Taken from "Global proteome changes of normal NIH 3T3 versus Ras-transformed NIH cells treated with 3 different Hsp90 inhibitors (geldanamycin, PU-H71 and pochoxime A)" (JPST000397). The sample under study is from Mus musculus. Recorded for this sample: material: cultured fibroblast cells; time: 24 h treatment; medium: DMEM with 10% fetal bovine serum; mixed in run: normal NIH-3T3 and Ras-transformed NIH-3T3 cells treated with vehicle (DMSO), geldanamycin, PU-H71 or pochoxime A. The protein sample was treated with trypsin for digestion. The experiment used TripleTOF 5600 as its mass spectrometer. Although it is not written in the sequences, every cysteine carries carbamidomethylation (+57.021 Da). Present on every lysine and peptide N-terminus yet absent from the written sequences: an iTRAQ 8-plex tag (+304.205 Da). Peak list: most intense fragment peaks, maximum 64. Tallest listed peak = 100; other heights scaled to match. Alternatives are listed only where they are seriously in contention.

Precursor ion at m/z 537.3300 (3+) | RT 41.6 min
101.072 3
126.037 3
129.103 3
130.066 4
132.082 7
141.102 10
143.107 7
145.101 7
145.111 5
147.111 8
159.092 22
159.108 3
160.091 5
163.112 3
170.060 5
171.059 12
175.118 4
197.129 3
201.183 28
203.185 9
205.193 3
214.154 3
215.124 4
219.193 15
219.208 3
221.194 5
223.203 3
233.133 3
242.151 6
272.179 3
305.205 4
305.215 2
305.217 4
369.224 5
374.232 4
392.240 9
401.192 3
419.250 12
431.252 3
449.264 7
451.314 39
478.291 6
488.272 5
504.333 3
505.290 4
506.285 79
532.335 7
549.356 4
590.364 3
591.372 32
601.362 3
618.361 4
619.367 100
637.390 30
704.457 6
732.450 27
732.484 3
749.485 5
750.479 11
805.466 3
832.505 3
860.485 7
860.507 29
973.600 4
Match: SGGLLQLWK, 99%
PTMs: only the fixed ones; Theoretical neutral mass: 1608.9813 Da; Mass error: -8.1 ppm; Bonds covered: 8 of 8; From protein: Pleckstrin homology-like domain family A member 3 (Phlda3, Q9WV95); Location: 17-25; Species: Mus musculus; Neutral mass: 1608.968 Da
Fragment matches:
| m/z | ion |
|---|---|
| 101.072 | Q immonium |
| 159.092 | W immonium |
| 392.240 | b1 |
| 431.252 | b2-H2O |
| 449.264 | b2 |
| 451.314 | y1 |
| 478.291 | a3 |
| 488.272 | b3-H2O |
| 506.285 | b3 |
| 591.372 | a4 |
| 601.362 | b4-H2O |
| 619.367 | b4 |
| 637.390 | y2 |
| 704.457 | a5 |
| 732.450 | b5 |
| 750.479 | y3 |
| 860.507 | b6 |
| 973.600 | b7 |